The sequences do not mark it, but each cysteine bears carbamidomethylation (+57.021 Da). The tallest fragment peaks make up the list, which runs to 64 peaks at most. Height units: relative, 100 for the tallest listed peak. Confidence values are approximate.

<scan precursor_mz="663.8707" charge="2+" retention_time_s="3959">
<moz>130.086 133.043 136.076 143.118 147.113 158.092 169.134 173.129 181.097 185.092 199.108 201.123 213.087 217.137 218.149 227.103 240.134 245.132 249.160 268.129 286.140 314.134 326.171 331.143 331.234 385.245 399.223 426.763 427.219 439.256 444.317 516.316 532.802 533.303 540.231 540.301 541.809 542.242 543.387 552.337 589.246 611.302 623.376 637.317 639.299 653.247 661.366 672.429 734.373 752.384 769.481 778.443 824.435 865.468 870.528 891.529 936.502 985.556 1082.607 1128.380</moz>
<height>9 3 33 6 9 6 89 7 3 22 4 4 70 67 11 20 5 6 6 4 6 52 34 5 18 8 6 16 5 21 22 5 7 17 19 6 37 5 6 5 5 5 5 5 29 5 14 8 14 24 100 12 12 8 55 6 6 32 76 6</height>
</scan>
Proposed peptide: IMPDTPEVILAK
Estimated confidence: 0.99
Molecular formula: C60H103N13O18S
Precursor error: +0.3 ppm
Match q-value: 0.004
From protein: Nebulin (Neb, A0A571BF58)
Termini: one end was not made by the enzyme
Ions assigned:
| m/z | ion |
|---|---|
| 130.086 | y1-NH3 |
| 147.113 | y1 |
| 181.097 | int TP-H2O |
| 185.092 | int PD-CO |
| 199.108 | int TP |
| 201.123 | y2-NH3 |
| 213.087 | int PD |
| 217.137 | a2 |
| 218.149 | y2 |
| 227.103 | int PE |
| 245.132 | b2 |
| 314.134 | int PDT |
| 326.171 | int PEV |
| 331.234 | y3 |
| 385.245 | y7++ |
| 426.763 | y8-H2O++ |
| 427.219 | int TPEV |
| 439.256 | int PEVI |
| 444.317 | y4 |
| 532.802 | y10-H2O++ |
| 540.231 | int PDTPE |
| 541.809 | y10++ |
| 543.387 | y5 |
| 552.337 | int PEVIL |
| 623.376 | int PEVILA |
| 639.299 | int PDTPEV |
| 672.429 | y6 |
| 769.481 | y7 |
| 870.528 | y8 |
| 985.556 | y9 |
| 1082.607 | y10 |

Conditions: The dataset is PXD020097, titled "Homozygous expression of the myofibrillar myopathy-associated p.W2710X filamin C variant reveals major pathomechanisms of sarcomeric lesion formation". organism=Mus musculus. The sample: material: soleus muscle fiber sarcoplasm, laser-microdissected; extract: tryptic digest. Protease used: trypsin. Mass spectrometer used: Q Exactive.